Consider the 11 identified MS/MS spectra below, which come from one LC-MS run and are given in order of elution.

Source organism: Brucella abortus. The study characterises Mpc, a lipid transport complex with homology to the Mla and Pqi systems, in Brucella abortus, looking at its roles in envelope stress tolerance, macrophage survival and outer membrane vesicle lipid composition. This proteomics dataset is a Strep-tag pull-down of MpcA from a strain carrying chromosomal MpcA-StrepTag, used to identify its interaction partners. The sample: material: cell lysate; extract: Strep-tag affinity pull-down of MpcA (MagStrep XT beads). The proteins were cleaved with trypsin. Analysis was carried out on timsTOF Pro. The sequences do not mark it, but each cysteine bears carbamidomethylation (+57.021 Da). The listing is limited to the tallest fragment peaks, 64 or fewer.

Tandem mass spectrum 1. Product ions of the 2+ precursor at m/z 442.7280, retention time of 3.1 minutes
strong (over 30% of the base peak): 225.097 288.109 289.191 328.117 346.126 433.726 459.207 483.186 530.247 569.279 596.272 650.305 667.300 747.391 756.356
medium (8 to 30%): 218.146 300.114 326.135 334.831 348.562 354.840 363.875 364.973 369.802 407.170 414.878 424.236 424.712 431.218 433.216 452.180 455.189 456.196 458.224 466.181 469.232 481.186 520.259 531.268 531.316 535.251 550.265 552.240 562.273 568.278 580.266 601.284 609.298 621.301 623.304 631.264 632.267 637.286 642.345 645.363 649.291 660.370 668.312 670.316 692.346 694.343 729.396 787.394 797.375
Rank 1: HSEELAAK, firm
PTMs: none
Bond coverage: 6 of 7
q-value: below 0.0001
Protein: M23ase beta-sheet core domain-containing protein (BruAb1_1817, Q57B52)
Neutral mass: 883.441 Da
Peak identities: y7+ 747.391, b4+ 483.186, b2+ 225.097, b5+ 596.272, SEE internal 346.126, SEEL internal 459.207, parent-H2O++ 433.726, b6+ 667.300, y3+ 289.191, SEE-H2O internal 328.117, y2+ 218.146, y5+ 531.316, a5+ 568.278, a4+ 455.189, y6-H2O+ 642.345, b6-H2O+ 649.291

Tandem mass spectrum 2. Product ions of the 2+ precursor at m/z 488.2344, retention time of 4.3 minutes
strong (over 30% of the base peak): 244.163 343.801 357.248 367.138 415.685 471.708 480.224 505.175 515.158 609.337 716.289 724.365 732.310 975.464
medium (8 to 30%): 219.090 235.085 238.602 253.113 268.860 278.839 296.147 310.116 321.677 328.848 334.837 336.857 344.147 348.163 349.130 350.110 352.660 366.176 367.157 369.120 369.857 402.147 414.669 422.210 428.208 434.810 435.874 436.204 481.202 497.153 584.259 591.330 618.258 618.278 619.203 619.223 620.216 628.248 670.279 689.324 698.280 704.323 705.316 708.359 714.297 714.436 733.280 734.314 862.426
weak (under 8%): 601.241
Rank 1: NHDHDLPK, firm
PTMs: none
Bond coverage: 4 of 7
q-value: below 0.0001
Protein: Large ribosomal subunit protein uL4 (rplD, Q57CQ9)
Neutral mass: 974.454 Da
Peak identities: parent+ 975.464, b6+ 732.310, y6+ 724.365, y3+ 357.248, y2+ 244.163, b3+ 367.138, y5+ 609.337, HDL internal 366.176, DHDL internal 481.202, b5++ 310.116, b5+ 619.223, b3-H2O+ 349.130, y7-H2O++ 422.210, b6-H2O+ 714.297, b3-NH3+ 350.110, b2-NH3+ 235.085, y5-H2O+ 591.330

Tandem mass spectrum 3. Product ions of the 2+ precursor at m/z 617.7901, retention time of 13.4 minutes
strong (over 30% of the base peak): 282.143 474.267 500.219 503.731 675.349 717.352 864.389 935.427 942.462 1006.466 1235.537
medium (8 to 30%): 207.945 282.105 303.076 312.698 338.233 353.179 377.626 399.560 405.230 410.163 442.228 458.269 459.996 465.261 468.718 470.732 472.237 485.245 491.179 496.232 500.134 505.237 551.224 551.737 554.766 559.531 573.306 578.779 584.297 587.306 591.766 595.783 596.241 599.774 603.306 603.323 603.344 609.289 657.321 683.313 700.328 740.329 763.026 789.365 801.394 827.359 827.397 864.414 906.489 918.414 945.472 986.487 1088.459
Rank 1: EVAAM[+15.9949]NEGIER, firm
PTMs: oxidation on M5
Bond coverage: 6 of 10
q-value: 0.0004
Protein: Kinesin (BruAb1_1029, Q57DA5)
Neutral mass: 1233.566 Da
Peak identities: y7+ 864.389, y6+ 717.352, y9++ 503.731, y8+ 935.427, y9+ 1006.466, y4+ 474.267, b3-H2O+ 282.143, b5-H2O+ 500.219, y9-CH4SO+ 942.462, b4-H2O+ 353.179, y6-NH3+ 700.328, y5+ 603.306

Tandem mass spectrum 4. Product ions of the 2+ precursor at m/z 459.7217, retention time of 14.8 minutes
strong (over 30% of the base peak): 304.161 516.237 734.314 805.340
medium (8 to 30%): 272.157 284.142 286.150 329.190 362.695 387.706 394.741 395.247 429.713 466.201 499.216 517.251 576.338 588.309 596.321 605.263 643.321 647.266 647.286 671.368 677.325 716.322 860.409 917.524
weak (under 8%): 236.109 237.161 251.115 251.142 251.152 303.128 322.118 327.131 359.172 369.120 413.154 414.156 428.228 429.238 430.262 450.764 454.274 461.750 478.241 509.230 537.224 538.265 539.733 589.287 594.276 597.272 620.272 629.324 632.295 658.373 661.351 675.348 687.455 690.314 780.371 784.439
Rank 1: IASMPDER, firm
PTMs: none
Bond coverage: 5 of 7
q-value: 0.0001
Protein: AMP nucleosidase (amn, Q57EB7)
Neutral mass: 917.429 Da
Peak identities: y6+ 734.314, y4+ 516.237, y2+ 304.161, y7+ 805.340, b3+ 272.157, y4-NH3+ 499.216, y2-H2O+ 286.150, y5+ 647.286, b6-H2O+ 597.272

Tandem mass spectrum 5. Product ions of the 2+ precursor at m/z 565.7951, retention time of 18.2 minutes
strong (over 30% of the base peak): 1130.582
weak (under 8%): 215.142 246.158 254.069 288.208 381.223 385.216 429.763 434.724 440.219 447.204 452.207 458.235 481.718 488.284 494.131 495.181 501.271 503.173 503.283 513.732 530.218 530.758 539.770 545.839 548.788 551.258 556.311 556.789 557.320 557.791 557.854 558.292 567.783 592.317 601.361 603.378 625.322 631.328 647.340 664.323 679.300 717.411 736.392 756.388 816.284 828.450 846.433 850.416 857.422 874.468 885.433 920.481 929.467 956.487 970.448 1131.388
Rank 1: EREDLLEAR, good
PTMs: none
Bond coverage: 6 of 8
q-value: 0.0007
Protein: Phosphoglycerate mutase family (BruAb1_0444, Q57EU4)
Neutral mass: 1129.576 Da
Peak identities: parent+ 1130.582, y8++ 501.271, b7+ 885.433, y2+ 246.158, parent-H2O++ 556.789, y5+ 601.361, b8+ 956.487, b4+ 530.218, y4+ 488.284, b6+ 756.388

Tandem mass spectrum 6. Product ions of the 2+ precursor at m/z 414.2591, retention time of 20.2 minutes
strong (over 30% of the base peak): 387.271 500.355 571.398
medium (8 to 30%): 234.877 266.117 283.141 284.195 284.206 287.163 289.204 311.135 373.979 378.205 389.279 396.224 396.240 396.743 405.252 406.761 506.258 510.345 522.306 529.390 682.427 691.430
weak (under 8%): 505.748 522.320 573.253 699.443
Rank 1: QQAIVLR, firm
PTMs: none
Bond coverage: 4 of 6
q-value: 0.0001
Protein: Protein HflC (hflC, Q57CB2)
Neutral mass: 826.504 Da
Peak identities: y5+ 571.398, y3+ 387.271, y4+ 500.355, parent-H2O++ 405.252, y6-NH3+ 682.427, AIV internal 284.195, b5-H2O+ 522.306, b3-NH3+ 311.135, y6+ 699.443

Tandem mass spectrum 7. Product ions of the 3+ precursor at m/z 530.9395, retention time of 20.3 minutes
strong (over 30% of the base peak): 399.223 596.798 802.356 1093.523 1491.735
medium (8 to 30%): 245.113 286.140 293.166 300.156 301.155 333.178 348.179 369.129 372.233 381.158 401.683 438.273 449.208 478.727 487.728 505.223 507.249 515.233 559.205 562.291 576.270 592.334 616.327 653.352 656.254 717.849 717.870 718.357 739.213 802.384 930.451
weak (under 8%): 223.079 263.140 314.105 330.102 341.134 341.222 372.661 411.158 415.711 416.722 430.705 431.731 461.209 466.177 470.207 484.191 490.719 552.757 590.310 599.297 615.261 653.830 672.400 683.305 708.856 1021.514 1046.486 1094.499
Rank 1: VGEIVYKPEAGDADK, firm
PTMs: none
Bond coverage: 10 of 14
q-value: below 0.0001
Protein: Probable transcriptional regulatory protein BruAb1_1702 (BruAb1_1702, Q57BG3)
Neutral mass: 1589.797 Da
Peak identities: y8+ 802.356, y14+ 1491.735, y11++ 596.798, b4+ 399.223, y10+ 1093.523, y9+ 930.451, y5+ 505.223, y13++ M+1 718.357, GEI internal 300.156, b3+ 286.140, y3+ 333.178, y6+ 576.270, y2-NH3+ 245.113, y13++ 717.849, y8++ 401.683, y13-H2O++ 708.856, VY internal 263.140

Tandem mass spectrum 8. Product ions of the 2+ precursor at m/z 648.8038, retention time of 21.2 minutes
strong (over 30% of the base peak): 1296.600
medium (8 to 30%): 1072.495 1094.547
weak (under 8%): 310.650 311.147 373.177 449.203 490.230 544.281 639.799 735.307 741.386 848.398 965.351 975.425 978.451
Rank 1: SDVFLDECRR, good
PTMs: only the fixed ones
Bond coverage: 3 of 9
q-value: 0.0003
Protein: mannose-1-phosphate guanylyltransferase (BruAb1_0561, Q57EJ2)
Neutral mass: 1295.593 Da
Peak identities: parent+ 1296.600, y8+ 1094.547, y6+ 848.398, y5+ 735.307, b4+ 449.203, y7-NH3+ 978.451, b5-H2O+ 544.281, parent-H2O++ 639.799

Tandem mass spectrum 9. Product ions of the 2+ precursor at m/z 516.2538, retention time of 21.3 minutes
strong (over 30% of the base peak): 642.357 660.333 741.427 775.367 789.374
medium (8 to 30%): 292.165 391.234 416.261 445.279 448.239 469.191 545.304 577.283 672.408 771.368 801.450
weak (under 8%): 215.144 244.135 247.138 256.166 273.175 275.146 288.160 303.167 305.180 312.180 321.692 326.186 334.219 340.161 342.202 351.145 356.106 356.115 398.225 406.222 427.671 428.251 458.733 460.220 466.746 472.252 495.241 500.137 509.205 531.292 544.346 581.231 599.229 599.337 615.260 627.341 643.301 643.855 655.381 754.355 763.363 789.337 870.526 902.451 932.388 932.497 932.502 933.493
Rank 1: ELEDELGAR, firm
PTMs: none
Bond coverage: 5 of 8
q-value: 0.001
Protein: Transcriptional regulator, LysR family (BruAb2_0097, Q579Y6)
Neutral mass: 1030.493 Da
Peak identities: y7+ 789.374, y6+ 660.333, y5+ 545.304, y4+ 416.261, b4-H2O+ 469.191, y7-H2O+ 771.368, y8+ 902.451, y6-NH3+ 643.301
Probably mixed in: VMEQVGAGIK (2+, m/z 516.28): y5+ 445.279, y6+ 544.346, y7+ 672.408, y8+ 801.450

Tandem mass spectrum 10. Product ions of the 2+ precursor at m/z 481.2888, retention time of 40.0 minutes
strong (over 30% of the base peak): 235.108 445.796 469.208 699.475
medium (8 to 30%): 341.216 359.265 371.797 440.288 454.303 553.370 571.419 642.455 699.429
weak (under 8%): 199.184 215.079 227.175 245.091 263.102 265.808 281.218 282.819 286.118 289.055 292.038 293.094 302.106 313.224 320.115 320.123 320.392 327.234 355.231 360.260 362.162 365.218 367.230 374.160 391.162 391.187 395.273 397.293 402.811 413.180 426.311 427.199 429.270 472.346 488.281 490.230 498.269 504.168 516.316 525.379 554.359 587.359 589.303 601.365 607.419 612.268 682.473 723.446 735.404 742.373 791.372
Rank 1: DFGAVILVK, firm
PTMs: none
Bond coverage: 5 of 8
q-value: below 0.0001
Protein: Histidinol dehydrogenase (hisD, Q57F99)
Neutral mass: 960.563 Da
Peak identities: y7+ 699.475, a2+ 235.108, y3+ 359.265, GAVI internal 341.216, y5+ 571.419, y6+ 642.455, y4+ 472.346, b2+ 263.102, b3+ 320.123, b4+ 391.162, b5+ 490.230, IL internal 227.175, b2-H2O+ 245.091

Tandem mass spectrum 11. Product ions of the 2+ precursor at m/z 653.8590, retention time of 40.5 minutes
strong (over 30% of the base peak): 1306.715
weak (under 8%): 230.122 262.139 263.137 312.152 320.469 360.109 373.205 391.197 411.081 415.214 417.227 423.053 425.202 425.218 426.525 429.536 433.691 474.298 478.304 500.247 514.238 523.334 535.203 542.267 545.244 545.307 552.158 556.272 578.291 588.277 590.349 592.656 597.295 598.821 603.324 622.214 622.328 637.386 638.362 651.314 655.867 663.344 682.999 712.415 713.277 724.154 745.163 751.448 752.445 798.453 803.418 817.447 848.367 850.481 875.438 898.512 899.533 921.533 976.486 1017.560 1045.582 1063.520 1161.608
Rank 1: LRGPVDIFFDK, good
PTMs: none
Bond coverage: 5 of 10
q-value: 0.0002
Protein: Glycine--tRNA ligase beta subunit (glyS, Q57EW1)
Neutral mass: 1305.703 Da
Peak identities: parent+ 1306.715, b6+ 638.362, b9+ 1045.582, b8+ 898.512, y4+ 556.272, b7+ 751.448, y2+ 262.139, b5+ 523.334, y3-H2O+ 391.197